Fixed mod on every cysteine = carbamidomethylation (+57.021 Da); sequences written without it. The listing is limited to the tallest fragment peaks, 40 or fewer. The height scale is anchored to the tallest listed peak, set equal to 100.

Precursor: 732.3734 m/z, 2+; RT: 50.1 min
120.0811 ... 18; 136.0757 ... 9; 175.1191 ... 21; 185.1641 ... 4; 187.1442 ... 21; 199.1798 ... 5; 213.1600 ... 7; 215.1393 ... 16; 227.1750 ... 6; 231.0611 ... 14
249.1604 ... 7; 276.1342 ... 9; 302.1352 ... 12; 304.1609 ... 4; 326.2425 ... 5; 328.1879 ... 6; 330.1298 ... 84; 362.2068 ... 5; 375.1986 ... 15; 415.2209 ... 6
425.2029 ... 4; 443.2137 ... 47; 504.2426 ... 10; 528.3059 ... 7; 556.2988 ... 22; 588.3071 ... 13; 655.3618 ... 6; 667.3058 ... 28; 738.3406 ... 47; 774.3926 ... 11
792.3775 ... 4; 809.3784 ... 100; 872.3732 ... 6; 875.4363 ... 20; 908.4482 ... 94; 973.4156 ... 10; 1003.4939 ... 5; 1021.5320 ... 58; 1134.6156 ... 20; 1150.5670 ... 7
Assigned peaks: y1 175.1191, y2 304.1609, y3 375.1986, y4 504.2426, y5 667.3058, y6 738.3406, y7 809.3784, y8 908.4482, y9 1021.5320, y10 1134.6156, b2 231.0611, b3 330.1298, b4 443.2137, b5 556.2988, b6 655.3618, b4-H2O 425.2029, a3 302.1352, a4 415.2209, a5 528.3059, internal VL-CO 185.1641, internal LL-CO 199.1798, internal VL 213.1600, internal LL 227.1750, internal VLL 326.2425, internal DVL 328.1879, imm. Y 136.0757
Proposed peptides:
#1 DDVLLVAAYEAER: confident
Calculated mass: 1462.7304 Da | Intensity explained: 81% | Bonds covered: 11 of 12 | From protein: Fanconi anemia group M protein (FANCM, Q8IYD8) | Organism: Homo sapiens | Observed mass: 1462.732 Da | Order not fixed by the main ion series: none

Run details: Sample: Homo sapiens. MS/MS fragmentation: HCD.